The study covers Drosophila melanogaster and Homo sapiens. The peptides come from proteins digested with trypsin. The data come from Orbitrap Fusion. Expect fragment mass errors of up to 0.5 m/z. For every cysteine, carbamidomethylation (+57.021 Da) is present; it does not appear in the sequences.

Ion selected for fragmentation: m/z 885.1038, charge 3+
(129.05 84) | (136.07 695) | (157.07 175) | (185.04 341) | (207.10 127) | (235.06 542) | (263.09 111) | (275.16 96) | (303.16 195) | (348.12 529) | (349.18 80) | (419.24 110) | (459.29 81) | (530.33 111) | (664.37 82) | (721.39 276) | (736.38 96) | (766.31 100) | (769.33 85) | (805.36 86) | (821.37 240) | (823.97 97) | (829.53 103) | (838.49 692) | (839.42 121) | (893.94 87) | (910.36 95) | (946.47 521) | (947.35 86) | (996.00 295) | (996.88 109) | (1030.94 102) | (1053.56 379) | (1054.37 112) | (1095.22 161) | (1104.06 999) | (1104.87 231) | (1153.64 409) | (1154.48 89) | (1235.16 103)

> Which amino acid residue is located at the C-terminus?
Lysine (K)

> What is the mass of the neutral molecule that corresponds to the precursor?
Mass (neutral) 2652.290 Da, computed as (m/z − 1.00728) × 3.

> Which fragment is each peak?
275.16 -> y2; 459.29 -> y4; 530.33 -> y5; 805.36 -> y7; 721.39 -> y13^2+; 838.49 -> y15^2+; 946.47 -> y17^2+; 996.00 -> y18^2+; 1053.56 -> y19^2+; 1104.06 -> y20^2+; 736.38 -> y20^3+; 1153.64 -> y21^2+; 769.33 -> y21^3+; 1235.16 -> y22^2+; 823.97 -> y22^3+; 185.04 -> b2; 348.12 -> b3; 129.05 -> y1-H2O; 829.53 -> y15-H2O^2+; 893.94 -> y16-H2O^2+; 1095.22 -> y20-H2O^2+; 157.07 -> a2; 419.24 -> a4; 821.37 -> a8; 136.07 -> Imm-Y

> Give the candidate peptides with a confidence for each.
IAYVTDVSEPHPSNSNHFQAALQK
Assignment confidence: confident, 99%

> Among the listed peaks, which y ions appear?
y2, y4, y5, y7, y13, y15, y17, y18, y19, y20, y21 and y22.